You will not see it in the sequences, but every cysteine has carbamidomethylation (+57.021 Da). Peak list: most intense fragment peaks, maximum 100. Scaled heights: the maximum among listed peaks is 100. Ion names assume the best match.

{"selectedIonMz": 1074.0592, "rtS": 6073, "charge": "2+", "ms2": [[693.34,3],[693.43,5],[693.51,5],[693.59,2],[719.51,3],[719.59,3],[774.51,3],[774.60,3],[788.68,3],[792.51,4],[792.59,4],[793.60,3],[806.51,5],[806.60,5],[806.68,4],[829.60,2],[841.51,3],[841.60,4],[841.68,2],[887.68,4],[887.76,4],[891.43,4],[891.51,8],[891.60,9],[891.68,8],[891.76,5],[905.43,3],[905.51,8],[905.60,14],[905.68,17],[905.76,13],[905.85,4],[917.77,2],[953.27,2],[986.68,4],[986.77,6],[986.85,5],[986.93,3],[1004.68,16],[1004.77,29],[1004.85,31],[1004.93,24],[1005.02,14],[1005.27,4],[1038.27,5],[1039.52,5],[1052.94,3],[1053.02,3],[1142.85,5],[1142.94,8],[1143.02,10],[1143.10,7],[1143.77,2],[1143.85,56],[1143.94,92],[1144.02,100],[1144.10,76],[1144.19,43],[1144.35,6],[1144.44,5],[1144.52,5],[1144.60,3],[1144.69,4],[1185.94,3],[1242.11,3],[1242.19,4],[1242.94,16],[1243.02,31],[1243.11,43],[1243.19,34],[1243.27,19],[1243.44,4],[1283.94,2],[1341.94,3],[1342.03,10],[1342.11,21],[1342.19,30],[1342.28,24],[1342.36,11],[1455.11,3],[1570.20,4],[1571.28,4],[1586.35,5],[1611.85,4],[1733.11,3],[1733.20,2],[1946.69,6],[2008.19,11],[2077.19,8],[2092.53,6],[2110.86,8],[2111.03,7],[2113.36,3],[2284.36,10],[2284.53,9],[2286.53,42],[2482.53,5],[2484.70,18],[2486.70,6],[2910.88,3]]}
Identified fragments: nothing assigned
Best match: not identified

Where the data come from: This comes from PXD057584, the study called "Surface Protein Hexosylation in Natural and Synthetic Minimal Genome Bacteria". The study's record names Mycoplasmoides genitalium G37 and Mycoplasma mycoides subsp. capri str. GM12. Proteins were cut into peptides with trypsin. For these measurements the instrument was LTQ Orbitrap Velos Pro. Fragment m/z values are accurate only to about 0.5.